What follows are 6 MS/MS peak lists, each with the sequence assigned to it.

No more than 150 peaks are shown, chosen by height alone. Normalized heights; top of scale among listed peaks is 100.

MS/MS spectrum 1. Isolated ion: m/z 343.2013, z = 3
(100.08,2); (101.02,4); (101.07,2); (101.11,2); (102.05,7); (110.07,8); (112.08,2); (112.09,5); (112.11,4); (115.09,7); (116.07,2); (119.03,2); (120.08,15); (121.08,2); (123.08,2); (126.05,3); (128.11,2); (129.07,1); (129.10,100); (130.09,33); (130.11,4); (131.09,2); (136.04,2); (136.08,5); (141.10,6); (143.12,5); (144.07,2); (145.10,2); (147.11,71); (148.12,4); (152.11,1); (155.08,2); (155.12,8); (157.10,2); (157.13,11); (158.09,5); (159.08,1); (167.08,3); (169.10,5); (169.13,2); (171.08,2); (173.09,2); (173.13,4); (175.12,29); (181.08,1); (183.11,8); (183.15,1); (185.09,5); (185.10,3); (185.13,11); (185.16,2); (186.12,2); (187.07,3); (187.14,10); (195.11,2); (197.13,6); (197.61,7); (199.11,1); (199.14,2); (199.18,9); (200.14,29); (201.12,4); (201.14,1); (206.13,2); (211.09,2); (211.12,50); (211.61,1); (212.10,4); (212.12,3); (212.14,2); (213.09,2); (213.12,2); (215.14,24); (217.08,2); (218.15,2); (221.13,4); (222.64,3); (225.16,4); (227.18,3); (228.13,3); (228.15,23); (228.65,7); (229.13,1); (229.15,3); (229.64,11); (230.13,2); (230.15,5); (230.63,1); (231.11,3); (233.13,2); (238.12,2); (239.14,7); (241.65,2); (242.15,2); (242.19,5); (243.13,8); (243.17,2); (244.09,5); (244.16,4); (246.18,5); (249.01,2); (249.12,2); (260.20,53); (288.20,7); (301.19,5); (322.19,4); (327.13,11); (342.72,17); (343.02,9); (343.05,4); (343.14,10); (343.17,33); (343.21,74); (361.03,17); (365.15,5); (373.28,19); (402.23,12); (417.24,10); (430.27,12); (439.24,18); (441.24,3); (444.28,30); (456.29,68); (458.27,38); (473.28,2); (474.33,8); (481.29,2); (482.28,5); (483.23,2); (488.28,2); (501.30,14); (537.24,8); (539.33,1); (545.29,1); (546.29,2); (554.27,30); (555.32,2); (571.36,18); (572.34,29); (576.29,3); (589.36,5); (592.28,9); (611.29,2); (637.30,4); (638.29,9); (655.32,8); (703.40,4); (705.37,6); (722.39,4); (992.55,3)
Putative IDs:
  ARPNDTILK - 99%
Annotated peaks:
ion	m/z
K immonium	101.11
R-NH3 immonium	112.09
y1-H2O	129.10
y1-NH3	130.09
y1-H2O isotope	130.11
y1-NH3 isotope	131.09
y1	147.11
y1 isotope	148.12
y3 2+	187.14
b2-NH3	211.12
b4-NH3 2+	211.61
b2-NH3 isotope	212.12
b2	228.15
b2 isotope	229.15
y2-H2O	242.19
y2-NH3	243.17
y2	260.20
internal PND	327.13
y3	373.28
b4	439.24
b8 2+	441.24
y4	474.33
internal RPND	483.23
b5-NH3	537.24
b5	554.27
y5	589.36
b6-H2O	637.30
b6-NH3	638.29
b6	655.32
y6	703.40

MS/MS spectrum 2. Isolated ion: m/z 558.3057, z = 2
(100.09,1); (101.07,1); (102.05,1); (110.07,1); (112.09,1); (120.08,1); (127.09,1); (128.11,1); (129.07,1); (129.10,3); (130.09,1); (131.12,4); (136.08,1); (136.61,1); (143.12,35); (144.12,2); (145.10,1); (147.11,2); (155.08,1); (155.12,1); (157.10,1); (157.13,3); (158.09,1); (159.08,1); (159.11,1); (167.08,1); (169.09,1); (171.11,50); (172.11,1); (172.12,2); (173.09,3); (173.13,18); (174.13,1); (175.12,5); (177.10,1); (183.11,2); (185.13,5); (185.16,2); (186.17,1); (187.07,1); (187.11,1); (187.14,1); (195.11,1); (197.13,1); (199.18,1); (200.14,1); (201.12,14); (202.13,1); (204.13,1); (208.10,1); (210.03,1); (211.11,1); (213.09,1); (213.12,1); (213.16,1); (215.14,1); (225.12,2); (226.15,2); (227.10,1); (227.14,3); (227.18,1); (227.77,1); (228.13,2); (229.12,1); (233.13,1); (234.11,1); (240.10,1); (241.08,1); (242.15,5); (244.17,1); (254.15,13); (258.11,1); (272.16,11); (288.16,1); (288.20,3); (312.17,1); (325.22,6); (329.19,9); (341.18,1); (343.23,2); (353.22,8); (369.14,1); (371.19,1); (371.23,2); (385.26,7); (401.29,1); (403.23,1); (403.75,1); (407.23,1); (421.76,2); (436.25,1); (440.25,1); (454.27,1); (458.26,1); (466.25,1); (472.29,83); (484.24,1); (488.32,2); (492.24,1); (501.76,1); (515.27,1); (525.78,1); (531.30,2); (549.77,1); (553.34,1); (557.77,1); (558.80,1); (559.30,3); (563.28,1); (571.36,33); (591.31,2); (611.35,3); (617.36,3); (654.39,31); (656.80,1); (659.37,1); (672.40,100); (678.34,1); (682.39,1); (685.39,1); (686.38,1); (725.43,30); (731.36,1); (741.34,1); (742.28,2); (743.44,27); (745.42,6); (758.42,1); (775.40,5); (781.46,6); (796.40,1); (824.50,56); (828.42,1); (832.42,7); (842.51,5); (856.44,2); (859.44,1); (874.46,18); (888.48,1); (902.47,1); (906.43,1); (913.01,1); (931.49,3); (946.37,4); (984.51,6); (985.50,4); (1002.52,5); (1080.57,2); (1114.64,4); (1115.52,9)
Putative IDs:
  IQEQESLLR - 90%
Annotated peaks:
ion	m/z
Q immonium	101.07
E immonium	102.05
R-NH3 immonium	112.09
y1-NH3	158.09
y1	175.12
b2-NH3	225.12
b2	242.15
y2	288.20
b3	371.19
y3	401.29
y4	488.32
y8 2+	501.76
y5	617.36
y6	745.42
y7-H2O	856.44
y7	874.46
y8-H2O	984.51
y8-NH3	985.50
y8	1002.52

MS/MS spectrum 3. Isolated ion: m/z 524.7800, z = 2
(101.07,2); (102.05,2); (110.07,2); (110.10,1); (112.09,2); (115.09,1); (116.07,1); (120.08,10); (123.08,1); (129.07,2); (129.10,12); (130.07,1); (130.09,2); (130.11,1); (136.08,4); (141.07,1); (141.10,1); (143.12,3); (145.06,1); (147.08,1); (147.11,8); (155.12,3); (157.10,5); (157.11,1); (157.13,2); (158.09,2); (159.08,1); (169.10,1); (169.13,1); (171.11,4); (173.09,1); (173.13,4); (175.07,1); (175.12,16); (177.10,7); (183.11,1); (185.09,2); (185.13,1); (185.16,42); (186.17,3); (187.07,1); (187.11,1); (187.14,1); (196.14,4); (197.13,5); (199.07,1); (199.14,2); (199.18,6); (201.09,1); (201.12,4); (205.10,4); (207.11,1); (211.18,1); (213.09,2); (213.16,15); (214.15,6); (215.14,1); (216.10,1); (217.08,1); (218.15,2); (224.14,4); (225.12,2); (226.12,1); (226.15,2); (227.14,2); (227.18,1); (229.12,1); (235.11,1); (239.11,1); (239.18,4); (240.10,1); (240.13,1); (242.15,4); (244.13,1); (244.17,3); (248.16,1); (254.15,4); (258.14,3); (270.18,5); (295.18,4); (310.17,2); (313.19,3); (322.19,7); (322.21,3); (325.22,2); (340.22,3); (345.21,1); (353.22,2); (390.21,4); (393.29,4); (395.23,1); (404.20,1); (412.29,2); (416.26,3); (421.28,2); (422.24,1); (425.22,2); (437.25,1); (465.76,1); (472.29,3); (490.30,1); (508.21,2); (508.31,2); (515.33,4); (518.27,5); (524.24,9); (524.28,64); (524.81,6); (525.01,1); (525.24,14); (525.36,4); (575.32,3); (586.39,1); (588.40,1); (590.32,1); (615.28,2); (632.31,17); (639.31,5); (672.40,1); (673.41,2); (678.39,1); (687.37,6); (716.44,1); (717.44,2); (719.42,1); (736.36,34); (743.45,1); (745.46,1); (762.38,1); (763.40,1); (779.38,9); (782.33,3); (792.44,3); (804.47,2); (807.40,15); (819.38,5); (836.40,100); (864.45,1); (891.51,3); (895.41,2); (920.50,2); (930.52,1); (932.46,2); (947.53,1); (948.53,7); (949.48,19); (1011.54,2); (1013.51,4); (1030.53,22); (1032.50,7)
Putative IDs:
  VLGFNQSQR - 99%
Annotated peaks:
ion	m/z
Q immonium	101.07
R-NH3 immonium	112.09
F immonium	120.08
internal LG-CO	143.12
y1-H2O	157.11
y1-NH3	158.09
internal LG	171.11
y1	175.12
internal GF-CO	177.10
a2	185.16
a2 isotope	186.17
internal GF	205.10
b2	213.16
internal QS	216.10
b3	270.18
y3	390.21
y4	518.27
y5-NH3	615.28
y5	632.31
y6	779.38
y7-NH3	819.38
y7	836.40
y8-NH3	932.46
y8	949.48

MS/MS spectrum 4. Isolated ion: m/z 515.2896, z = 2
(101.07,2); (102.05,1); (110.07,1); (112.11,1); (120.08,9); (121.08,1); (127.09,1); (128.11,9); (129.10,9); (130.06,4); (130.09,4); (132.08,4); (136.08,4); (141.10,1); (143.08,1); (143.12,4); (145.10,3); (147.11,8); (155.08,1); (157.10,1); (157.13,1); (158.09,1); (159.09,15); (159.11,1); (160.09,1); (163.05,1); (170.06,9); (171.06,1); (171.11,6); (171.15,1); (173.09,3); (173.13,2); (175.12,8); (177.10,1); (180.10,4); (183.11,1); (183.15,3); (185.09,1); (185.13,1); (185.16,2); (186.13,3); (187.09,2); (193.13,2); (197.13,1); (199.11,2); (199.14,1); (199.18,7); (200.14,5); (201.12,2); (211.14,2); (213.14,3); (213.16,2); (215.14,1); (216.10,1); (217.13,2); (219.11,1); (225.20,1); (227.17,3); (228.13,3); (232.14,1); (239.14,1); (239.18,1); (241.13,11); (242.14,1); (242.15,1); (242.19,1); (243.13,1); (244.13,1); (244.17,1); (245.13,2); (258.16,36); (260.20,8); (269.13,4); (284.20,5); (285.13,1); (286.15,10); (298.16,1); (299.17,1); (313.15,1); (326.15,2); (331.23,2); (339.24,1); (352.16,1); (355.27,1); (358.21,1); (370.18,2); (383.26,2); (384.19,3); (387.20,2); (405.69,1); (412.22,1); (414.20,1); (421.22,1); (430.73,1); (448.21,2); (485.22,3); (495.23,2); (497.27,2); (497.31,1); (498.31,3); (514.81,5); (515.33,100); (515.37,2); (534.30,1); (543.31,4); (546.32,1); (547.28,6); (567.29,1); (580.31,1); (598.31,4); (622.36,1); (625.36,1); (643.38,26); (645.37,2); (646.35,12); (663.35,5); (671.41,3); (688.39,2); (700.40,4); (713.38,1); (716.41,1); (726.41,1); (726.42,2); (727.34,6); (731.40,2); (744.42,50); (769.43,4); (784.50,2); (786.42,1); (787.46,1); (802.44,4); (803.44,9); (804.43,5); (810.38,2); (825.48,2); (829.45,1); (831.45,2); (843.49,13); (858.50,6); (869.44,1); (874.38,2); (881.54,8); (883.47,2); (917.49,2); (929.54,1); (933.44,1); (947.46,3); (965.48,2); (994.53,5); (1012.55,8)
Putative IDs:
  WVTPSQALK - 99%
Annotated peaks:
ion	m/z
Q immonium	101.07
y1-H2O	129.10
y1-NH3	130.09
y1	147.11
W immonium	159.09
W immonium isotope	160.09
y2-H2O	242.19
a2	258.16
y2	260.20
b2	286.15
internal PSQ	313.15
y3	331.23
internal PSQA	384.19
b3	387.20
internal TPSQ	414.20
internal PSQAL	497.27
y5	546.32
y6-H2O	625.36
y6	643.38
y7-H2O	726.42
y7	744.42
y8-H2O	825.48
y8	843.49
b8	883.47

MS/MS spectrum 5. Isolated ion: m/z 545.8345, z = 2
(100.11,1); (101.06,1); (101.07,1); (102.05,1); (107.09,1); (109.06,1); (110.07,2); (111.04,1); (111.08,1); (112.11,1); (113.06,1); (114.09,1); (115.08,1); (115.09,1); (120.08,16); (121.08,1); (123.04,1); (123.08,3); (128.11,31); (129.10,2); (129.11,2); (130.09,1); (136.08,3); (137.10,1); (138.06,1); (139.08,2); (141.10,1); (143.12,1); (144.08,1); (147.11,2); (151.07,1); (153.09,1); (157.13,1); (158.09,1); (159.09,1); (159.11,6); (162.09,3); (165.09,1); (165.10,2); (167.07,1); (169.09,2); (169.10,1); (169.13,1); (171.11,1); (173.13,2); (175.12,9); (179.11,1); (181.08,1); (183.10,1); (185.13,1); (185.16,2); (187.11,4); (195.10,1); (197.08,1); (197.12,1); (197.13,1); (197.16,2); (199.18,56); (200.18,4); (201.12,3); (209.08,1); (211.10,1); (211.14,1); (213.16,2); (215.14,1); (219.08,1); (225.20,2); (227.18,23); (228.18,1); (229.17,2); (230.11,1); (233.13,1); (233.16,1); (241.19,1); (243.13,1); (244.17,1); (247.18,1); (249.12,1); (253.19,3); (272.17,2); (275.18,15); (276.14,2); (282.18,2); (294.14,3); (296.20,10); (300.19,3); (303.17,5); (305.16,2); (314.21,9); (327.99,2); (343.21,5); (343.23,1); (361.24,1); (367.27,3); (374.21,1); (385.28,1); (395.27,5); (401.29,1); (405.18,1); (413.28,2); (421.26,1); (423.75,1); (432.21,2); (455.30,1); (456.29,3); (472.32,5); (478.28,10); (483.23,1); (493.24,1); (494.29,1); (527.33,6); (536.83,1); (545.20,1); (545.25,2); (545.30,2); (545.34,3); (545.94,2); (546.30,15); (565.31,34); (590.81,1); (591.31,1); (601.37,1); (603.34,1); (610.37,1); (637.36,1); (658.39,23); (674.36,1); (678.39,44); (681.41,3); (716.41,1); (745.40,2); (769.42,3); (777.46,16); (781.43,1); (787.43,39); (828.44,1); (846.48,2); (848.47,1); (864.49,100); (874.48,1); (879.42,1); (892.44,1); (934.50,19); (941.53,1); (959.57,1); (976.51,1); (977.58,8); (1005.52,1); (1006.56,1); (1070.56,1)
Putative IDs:
  LLSVLSGVFR - 99%
Annotated peaks:
ion	m/z
F immonium	120.08
F immonium isotope	121.08
y1-NH3	158.09
internal SV-CO	159.11
internal SV-H2O	169.10
internal LS-CO	173.13
y1	175.12
internal VL-CO	185.16
internal SV	187.11
a2	199.18
a2 isotope	200.18
internal LS	201.12
internal VL	213.16
b2	227.18
b2 isotope	228.18
internal LSV-H2O	282.18
b3-H2O	296.20
internal LSV	300.19
y2-NH3	305.16
b3	314.21
a4	385.28
b4-H2O	395.27
b4	413.28
y3	421.26
y8-H2O 2+	423.75
y4	478.28
p-H2O 2+	536.83
y5	565.31
y6	678.39
y7	777.46
y8-H2O	846.48
y8	864.49
y9-H2O	959.57
y9	977.58

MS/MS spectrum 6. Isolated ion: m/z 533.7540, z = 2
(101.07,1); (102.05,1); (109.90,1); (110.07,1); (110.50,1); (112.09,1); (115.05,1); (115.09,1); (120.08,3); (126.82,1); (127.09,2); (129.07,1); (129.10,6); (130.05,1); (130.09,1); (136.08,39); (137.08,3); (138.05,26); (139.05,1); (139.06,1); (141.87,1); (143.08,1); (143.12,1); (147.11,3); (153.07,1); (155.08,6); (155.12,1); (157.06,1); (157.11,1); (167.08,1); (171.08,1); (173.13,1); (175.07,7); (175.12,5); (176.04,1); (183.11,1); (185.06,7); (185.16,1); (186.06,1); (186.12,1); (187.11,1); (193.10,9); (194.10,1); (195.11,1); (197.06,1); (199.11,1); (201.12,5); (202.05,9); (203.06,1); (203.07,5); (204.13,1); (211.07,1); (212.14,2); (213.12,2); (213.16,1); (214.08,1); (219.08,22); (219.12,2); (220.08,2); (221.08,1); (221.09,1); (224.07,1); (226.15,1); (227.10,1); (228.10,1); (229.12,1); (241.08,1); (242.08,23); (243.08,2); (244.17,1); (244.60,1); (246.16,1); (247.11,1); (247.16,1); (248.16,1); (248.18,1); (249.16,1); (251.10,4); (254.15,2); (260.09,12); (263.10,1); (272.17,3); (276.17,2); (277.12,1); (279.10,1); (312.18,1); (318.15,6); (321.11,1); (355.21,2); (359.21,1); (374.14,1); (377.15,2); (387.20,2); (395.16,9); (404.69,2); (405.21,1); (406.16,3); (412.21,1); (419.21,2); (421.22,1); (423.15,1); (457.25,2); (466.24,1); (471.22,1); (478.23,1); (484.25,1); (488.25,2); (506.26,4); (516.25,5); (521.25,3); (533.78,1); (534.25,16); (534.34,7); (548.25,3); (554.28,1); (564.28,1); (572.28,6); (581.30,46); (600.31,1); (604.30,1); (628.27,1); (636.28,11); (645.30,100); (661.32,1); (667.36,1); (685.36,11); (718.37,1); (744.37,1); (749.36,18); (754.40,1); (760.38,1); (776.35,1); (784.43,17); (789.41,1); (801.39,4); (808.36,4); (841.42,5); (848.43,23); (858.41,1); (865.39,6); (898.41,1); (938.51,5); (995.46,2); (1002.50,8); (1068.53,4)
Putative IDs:
  AM(+15.99)VLDM(+15.99)QAR - 99%
Annotated peaks:
ion	m/z
Q immonium	101.07
R-NH3 immonium	112.09
b2-CH4SO	155.08
y1-H2O	157.11
y1	175.12
b2	219.08
b2 isotope	220.08
y2	246.16
y2 isotope	247.16
b3	318.15
y4-CH4SO	457.25
y4	521.25
y5-CH4SO	572.28
y5	636.28
y6-CH4SO	685.36
y6	749.36
y7-CH4SO	784.43
y7	848.43
y8	995.46

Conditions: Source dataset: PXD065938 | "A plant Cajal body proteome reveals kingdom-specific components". The biological source of the sample is Nicotiana benthamiana. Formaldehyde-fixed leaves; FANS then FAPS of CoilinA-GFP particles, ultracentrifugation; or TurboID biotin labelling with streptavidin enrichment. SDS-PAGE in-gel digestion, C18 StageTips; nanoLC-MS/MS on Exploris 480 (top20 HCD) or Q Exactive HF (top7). Digestion enzyme: trypsin. The software merged each recognised isotope cluster into one peak at charge 1.